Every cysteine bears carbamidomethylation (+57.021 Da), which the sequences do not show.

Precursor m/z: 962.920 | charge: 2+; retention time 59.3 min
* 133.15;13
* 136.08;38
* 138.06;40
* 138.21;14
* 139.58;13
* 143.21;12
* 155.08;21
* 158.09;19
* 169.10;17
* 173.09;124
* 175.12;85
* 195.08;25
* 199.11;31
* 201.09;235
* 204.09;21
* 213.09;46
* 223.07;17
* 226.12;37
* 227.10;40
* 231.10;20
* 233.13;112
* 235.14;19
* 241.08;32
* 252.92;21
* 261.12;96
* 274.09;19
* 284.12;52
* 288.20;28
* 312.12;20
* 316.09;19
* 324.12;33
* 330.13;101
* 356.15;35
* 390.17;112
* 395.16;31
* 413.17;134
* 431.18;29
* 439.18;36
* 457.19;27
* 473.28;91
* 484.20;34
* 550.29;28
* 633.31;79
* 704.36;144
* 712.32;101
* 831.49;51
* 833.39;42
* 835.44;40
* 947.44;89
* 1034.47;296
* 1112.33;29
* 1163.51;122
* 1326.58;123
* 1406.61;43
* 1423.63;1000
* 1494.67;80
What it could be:
- AEETAPYESNEACGQLR (prob. 0.99)
Chemical formula: C78H121N23O32S; Theoretical neutral mass: 1923.8269 Da; Matched intensity: 82%; From protein: IgGFc-binding protein (FCGBP, Q9Y6R7); Protein positions: 5038-5054; Organism: Homo sapiens; Precursor neutral mass: 1923.825 Da; Order not shown by the fragments: A1-E2, G14-Q15
Peak identities:
* 175.12 = y1
* 288.20 = y2
* 473.28 = y4
* 633.31 = y5
* 704.36 = y6
* 833.39 = y7
* 947.44 = y8
* 1034.47 = y9
* 1163.51 = y10
* 1326.58 = y11
* 1423.63 = y12
* 712.32 = y12²⁺
* 1494.67 = y13
* 201.09 = b2
* 330.13 = b3
* 431.18 = b4
* 158.09 = y1-NH3
* 1406.61 = y12-NH3
* 312.12 = b3-H2O
* 413.17 = b4-H2O
* 484.20 = b5-H2O
* 173.09 = a2
* 169.10 = AP internal
* 213.09 = ET-H2O internal
* 231.10 = ET internal
* 233.13 = PY-CO internal
* 261.12 = PY internal
* 390.17 = PYE internal
* 136.08 = Imm-Y

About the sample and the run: Taxonomy: Homo sapiens. MS/MS fragmentation: HCD.